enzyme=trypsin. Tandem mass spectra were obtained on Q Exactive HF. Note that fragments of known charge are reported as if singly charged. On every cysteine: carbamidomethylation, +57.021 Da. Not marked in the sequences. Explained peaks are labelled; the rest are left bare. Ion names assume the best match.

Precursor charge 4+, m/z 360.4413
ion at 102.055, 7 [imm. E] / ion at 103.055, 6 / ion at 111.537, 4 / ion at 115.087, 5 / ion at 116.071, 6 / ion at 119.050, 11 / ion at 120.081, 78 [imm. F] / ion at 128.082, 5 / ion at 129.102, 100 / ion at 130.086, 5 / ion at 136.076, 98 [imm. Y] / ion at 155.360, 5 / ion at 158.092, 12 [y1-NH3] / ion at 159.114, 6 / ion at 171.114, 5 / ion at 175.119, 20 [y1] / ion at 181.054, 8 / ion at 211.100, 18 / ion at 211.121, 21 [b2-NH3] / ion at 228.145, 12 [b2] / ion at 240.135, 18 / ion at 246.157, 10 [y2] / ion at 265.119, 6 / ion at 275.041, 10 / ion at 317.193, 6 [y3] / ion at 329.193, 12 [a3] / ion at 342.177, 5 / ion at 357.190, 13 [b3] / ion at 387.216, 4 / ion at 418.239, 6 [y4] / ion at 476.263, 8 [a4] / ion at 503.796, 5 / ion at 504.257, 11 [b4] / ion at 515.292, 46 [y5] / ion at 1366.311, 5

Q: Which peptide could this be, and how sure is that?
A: AREFYEKPTAAR
Match confidence: 99%

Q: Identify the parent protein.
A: Small ribosomal subunit protein bS21 (rpsU, A0A1K0IGZ8), residues 34 to 45.

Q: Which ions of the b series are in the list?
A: b2, b3 and b4.

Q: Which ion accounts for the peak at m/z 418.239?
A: The signal at m/z 418.239 corresponds to y4, namely the last 4 residues (TAAR), charge 1+.